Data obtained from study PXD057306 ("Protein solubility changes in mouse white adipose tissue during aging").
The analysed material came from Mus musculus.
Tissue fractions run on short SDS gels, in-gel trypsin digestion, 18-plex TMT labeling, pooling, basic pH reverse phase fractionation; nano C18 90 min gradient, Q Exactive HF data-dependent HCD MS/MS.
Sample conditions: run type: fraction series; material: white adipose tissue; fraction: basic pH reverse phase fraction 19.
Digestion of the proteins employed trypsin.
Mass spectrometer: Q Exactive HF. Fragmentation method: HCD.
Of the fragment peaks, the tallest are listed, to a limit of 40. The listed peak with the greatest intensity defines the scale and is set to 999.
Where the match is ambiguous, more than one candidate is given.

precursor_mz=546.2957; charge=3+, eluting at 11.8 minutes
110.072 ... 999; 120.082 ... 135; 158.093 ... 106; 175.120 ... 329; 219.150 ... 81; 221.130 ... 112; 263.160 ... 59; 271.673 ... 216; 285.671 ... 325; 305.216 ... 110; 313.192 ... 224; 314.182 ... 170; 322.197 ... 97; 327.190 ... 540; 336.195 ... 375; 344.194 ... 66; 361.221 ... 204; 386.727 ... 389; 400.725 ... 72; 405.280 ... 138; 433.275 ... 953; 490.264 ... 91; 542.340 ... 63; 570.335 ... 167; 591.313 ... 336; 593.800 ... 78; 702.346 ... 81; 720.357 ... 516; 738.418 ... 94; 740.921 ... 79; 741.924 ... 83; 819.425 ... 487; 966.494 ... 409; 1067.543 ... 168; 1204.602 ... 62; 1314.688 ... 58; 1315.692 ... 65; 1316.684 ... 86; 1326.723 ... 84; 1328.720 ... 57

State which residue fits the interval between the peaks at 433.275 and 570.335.
They sit 137.060 apart, and that matches histidine (H) (residue mass 137.059).

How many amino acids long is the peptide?
Its length is 11 residues.

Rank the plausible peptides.
- (+304.21)-QHTFVETESVR (confidence 99%)

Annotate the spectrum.
- immonium H, 110.07
- immonium F, 120.08
- y(1)-17, 158.09
- y(1), 175.12
- b(2)^2, 285.67
- whole tag, 305.22
- b(3)-18^2, 327.19
- b(3)^2, 336.20
- y(3)-17, 344.19
- y(3), 361.22
- b(4)-18^2, 400.73
- a(1), 405.28
- b(1), 433.28
- y(4), 490.26
- a(2), 542.34
- b(2), 570.34
- y(5), 591.31
- y(10)-18^2, 593.80
- y(6)-18, 702.35
- y(6), 720.36
- y(7), 819.43
- y(8), 966.49
- y(9), 1067.54
- y(10), 1204.60

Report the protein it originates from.
Coatomer subunit delta (Arcn1, Q5XJY5), residues 45 to 55.

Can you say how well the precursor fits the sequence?
The expected m/z is 546.2920, making the error +6.8 ppm.